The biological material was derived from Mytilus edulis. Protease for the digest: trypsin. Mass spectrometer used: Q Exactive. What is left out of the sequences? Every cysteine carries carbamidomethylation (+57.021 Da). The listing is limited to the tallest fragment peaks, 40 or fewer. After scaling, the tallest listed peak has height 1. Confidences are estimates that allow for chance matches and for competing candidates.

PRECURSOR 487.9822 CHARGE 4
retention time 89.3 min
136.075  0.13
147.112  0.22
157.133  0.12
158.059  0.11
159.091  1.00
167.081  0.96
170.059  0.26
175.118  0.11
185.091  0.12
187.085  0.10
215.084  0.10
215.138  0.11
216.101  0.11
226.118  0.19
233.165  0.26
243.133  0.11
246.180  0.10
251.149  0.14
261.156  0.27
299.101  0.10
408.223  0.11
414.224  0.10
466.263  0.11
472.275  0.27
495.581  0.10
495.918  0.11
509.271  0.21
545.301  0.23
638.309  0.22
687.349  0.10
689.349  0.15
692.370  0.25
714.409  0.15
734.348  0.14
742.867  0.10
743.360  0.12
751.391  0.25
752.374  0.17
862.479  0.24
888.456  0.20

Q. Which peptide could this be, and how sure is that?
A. EMWEDEKIHLETFNK
P(correct): 99%
Other contenders: -

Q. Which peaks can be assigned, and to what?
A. 147.112 [y1]; 159.091 [Imm-W]; 261.156 [y2]; 408.223 [y3]; 509.271 [y4]; 638.309 [y5]; 687.349 [y11^2]; 742.867 [y12-18^2]; 743.360 [y12-17^2]; 751.391 [y6]; 888.456 [y7]

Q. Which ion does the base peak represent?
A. m/z 159.091 represents Imm-W, namely the immonium ion of tryptophan.

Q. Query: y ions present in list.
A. y1, y2, y3, y4, y5, y6, y7 and y11.

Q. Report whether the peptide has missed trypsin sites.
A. Cleavage was missed after K7, for a total of 1.